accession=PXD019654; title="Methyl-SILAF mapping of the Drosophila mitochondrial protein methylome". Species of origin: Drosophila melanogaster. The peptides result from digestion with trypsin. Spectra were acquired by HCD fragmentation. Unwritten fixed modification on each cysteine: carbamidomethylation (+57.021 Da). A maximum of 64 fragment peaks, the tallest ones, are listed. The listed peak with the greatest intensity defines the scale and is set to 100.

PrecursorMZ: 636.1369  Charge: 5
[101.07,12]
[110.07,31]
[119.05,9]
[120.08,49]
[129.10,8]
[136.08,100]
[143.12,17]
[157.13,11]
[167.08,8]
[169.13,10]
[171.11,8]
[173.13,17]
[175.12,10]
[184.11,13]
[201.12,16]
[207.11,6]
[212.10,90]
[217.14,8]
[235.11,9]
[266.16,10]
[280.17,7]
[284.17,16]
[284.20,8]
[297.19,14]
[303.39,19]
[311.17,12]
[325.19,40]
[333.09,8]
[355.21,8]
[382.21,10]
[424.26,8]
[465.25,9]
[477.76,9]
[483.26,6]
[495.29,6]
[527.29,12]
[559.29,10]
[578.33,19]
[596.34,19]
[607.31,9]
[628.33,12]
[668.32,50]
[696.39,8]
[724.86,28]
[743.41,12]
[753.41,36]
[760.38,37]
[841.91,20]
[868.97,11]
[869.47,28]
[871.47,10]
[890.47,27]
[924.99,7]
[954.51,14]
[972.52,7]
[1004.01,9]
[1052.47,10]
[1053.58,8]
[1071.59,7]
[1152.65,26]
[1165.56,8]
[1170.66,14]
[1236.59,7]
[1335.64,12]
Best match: IPVNATFQTVVPNIYAIGDCIHGPMLAHK - very high
Calculated monoisotopic mass: 3175.6311 Da; Mass error: +5.4 ppm; Explained intensity: 79%; Bond coverage: 17 of 28; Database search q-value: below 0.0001; Species: Drosophila melanogaster; Order not fixed by the main ion series: I1-N4, P12-I14, G18-I21, P24-L26, H28-K29
Peaks accounted for: 136.08 = imm. Y, 212.10 = int PN, 668.32 = y12 2+, 120.08 = imm. F, 325.19 = int PNI, 760.38 = y14 2+, 753.41 = y7, 110.07 = imm. H, 724.86 = y13 2+, 890.47 = y8, 1152.65 = b11-H2O, 841.91 = y15 2+, 578.33 = b6-H2O, 596.34 = b6, 173.13 = int TV-CO, 143.12 = int IG-CO, 201.12 = int TV, 284.17 = y2, 954.51 = b9-H2O, 1170.66 = b11, 184.11 = int PN-CO, 311.17 = int PVN, 101.07 = imm. Q, 1335.64 = y12, 743.41 = b7, 382.21 = int PVNA, 266.16 = y2-H2O, 559.29 = int PNIYA, 871.47 = b8, 235.11 = int YA, 1004.01 = y18 2+, 355.21 = y3, 333.09 = int GDC, 696.39 = y6, 171.11 = int IG, 424.26 = b4, 1053.58 = b10-H2O, 129.10 = y1-H2O, 972.52 = b9, 1071.59 = b10, 207.11 = int YA-CO, 495.29 = b5, 483.26 = int PVNAT